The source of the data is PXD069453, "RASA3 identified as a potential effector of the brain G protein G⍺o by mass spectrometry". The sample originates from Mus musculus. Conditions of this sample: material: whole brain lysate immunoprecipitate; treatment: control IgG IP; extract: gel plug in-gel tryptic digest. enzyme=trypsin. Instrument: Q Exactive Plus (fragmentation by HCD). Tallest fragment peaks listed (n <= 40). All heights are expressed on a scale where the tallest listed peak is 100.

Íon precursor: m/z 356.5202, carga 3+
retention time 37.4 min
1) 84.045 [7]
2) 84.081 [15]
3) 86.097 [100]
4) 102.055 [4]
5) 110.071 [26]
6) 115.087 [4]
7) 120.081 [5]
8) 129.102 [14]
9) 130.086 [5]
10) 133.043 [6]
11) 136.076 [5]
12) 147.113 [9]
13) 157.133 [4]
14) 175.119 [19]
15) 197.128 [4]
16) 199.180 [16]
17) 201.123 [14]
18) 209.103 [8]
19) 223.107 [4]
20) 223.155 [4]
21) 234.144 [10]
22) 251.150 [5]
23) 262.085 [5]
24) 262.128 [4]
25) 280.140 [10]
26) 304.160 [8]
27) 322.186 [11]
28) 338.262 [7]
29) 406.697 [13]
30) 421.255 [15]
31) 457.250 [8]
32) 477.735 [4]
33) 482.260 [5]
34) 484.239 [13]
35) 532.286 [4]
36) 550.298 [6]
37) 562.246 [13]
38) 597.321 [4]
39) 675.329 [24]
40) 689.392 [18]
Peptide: LAAHLEEER (firm)
Modified residues: none
Calculated mass: 1066.5407 Da
Precursor mass error: -1.8 ppm
Intensity explained: 56%
Bond coverage: 6 of 8
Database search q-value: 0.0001
Measured neutral mass: 1066.539 Da
Order taken from the database: none
Assignments: 84.045 imm E-H2O; 86.097 imm L/I; 102.055 imm E; 110.071 imm H; 157.133 a2; 175.119 y1; 209.103 internal AH; 223.155 internal HL-CO; 251.150 internal HL; 280.140 internal AAH; 304.160 y2; 322.186 internal AHL; 406.697 y6++; 477.735 y8++; 562.246 y4; 675.329 y5